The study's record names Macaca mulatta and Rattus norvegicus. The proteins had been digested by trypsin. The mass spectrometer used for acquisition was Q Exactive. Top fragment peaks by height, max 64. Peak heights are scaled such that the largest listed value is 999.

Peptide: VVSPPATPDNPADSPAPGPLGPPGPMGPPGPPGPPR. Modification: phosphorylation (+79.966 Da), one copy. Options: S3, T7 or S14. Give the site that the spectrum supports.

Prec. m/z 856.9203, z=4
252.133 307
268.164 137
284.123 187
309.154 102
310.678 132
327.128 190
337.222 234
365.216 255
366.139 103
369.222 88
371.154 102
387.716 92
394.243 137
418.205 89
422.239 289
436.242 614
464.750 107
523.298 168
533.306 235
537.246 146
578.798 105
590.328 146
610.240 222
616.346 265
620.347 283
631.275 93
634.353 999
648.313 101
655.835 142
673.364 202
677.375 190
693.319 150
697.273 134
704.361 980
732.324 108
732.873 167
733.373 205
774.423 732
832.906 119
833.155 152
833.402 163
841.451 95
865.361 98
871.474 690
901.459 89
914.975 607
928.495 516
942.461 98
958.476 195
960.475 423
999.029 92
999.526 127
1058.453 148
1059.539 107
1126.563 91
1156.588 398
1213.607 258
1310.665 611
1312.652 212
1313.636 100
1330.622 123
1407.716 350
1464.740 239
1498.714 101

With the modification at S3, the peptide reads VVS[Phospho]PPATPDNPADSPAPGPLGPPGPMGPPGPPGPPR. What is seen for b3 at 366.139 and b6 at 631.275 fits S3 and does not fit T7. Looking at b3 at 366.139, b7 at 732.324 and b10 at 1058.453, the match is with S3, not with S14.

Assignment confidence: 90%
Peaks accounted for: 252.133: int(PGP) | 268.164: b3-H3PO4 | 284.123: int(PAD) | 309.154: int(GPPG) | 310.678: y6++ | 327.128: int(PDN) | 365.216: b4-H3PO4 | 366.139: b3 | 369.222: y3 | 371.154: int(PADS) | 387.716: y8++ | 422.239: int(PGPLG) | 436.242: y9++ | 464.750: y10++ | 523.298: y5 | 533.306: b6-H3PO4 | 537.246: int(PPGPMG) | 578.798: y12++ | 610.240: int(PDNPAD) | 620.347: y6 | 631.275: b6 | 634.353: b7-H3PO4 | 655.835: y14++ | 677.375: y7 | 704.361: y15++ | 732.324: b7 | 732.873: y16++ | 733.373: y16++ isotope | 774.423: y8 | 871.474: y9 | 914.975: y20++ | 928.495: y10 | 960.475: b10-H3PO4 | 999.029: y22++ | 999.526: y22++ isotope | 1058.453: b10 | 1059.539: y11 | 1126.563: y25-H2O++ | 1156.588: y12 | 1213.607: y13 | 1310.665: y14 | 1330.622: b14-H3PO4 | 1407.716: y15 | 1464.740: y16 | 1498.714: b16-H3PO4